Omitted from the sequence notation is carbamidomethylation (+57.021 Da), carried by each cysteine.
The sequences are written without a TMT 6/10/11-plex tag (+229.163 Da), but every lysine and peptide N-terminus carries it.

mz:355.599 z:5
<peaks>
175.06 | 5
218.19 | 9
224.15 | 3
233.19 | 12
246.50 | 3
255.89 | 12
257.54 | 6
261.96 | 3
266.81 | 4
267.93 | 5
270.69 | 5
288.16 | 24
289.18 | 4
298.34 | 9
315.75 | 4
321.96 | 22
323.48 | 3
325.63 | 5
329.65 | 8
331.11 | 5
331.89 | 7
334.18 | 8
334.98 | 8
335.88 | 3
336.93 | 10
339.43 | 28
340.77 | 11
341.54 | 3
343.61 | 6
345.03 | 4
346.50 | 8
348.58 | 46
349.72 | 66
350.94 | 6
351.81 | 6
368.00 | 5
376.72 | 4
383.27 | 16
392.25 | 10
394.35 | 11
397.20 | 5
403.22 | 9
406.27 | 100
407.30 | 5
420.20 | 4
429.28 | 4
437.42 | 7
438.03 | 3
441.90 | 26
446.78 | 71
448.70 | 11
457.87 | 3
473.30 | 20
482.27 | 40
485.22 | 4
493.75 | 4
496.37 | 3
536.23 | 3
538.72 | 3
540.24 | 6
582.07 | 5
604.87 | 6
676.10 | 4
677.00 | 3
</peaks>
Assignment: RQPSIASQHHDIR
P(correct): 99%
Matched intensity: 54%; Bonds covered: 7 of 12; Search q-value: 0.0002; Protein's organism: Mus musculus
Matched peaks: y1 (175.06) | y2 (288.16) | y7(3+) (298.34) | y8(3+) (321.96) | y5(2+) (339.43) | b4(2+) (349.72) | y6-18(2+) (394.35) | y3 or y6(2+) (403.22) | b5(2+) (406.27) | b6(2+) (441.90) | y7(2+) (446.78) | y8(2+) (482.27) | y4 (540.24)

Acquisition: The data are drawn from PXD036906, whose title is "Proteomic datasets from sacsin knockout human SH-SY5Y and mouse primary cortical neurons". The sample analysed here came from Mus musculus. The peptides result from digestion with trypsin. How were the ions fragmented? By CID. Fragments were measured at unit resolution, so match them within 0.5 m/z.